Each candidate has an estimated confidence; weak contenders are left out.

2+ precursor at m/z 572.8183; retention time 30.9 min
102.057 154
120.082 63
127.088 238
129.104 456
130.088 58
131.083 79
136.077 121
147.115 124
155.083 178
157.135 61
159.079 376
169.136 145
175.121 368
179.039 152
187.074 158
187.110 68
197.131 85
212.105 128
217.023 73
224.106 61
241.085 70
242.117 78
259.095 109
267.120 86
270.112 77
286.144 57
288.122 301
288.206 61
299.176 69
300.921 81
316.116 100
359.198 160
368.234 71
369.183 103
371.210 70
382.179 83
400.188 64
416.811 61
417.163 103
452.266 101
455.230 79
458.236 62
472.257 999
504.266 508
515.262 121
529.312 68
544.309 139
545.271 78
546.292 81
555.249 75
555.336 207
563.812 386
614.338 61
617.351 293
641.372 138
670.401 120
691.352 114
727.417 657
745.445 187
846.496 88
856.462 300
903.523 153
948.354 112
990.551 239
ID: GPSGTKLPMTR
Assignment confidence: 0.99
Competing matches: none close
PTMs: none
Monoisotopic mass: 1143.6070 Da
Precursor error: +13.1 ppm
Matched intensity: 32%
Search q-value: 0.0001
Residues the ladder does not order: P8-T10
Explained peaks:
y1: 175.121
y4: 504.266
y5: 617.351
y6: 745.445
y7: 846.496
y8: 903.523
y8++: 452.266
y9: 990.551
y10++: 544.309
b2: 155.083
b3: 242.117
b5: 400.188
b7: 641.372
b3-H2O: 224.106
b5-H2O: 382.179
a2: 127.088
precursor-H2O++: 563.812

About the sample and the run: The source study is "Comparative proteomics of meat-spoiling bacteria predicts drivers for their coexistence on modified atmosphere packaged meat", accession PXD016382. Experimental condition: material: bacterial cells; medium: meat simulation medium; time: exponential growth phase. The sample was digested using trypsin. Peptides were fragmented with HCD and the spectra were recorded on Q Exactive HF-X.